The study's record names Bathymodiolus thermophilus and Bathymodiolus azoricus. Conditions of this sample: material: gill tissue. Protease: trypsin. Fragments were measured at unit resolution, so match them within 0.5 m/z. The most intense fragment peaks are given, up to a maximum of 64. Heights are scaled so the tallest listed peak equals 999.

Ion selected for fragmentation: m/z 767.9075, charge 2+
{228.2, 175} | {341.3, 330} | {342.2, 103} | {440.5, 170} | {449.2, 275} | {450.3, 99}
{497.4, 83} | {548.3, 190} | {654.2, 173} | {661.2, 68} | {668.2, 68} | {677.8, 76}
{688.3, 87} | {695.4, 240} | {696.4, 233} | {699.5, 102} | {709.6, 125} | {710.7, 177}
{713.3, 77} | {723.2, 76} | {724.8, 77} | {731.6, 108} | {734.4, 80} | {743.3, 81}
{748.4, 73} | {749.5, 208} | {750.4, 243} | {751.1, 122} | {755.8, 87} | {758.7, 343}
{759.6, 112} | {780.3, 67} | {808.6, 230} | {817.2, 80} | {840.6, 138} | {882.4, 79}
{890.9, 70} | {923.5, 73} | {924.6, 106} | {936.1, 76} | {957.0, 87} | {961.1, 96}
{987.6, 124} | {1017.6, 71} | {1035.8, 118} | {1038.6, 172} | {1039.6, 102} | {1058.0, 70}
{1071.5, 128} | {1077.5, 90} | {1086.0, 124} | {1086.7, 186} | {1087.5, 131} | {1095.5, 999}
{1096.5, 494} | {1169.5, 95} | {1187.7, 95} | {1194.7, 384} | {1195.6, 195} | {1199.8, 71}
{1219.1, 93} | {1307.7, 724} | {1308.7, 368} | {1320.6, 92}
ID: VQLVGDDLFVTNSK (secure)
Modifications: none; Chemical formula: C68H111N17O23; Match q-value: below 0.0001; Observed mass: 1533.800 Da
Ion assignments:
228.2: b2
341.3: b3
440.5: b4
449.2: y4
450.3: y4 iso1
497.4: b5
548.3: y5 or y10++
695.4: y6
709.6: y13-H2O++ or b7-H2O
758.7: precursor-H2O++
808.6: y7
840.6: b8
923.5: y8
987.6: b9
1038.6: y9
1039.6: y9 iso1
1086.7: b10
1087.5: b10 iso1
1095.5: y10
1096.5: y10 iso1
1187.7: b11
1194.7: y11
1195.6: y11 iso1
1307.7: y12
1308.7: y12 iso1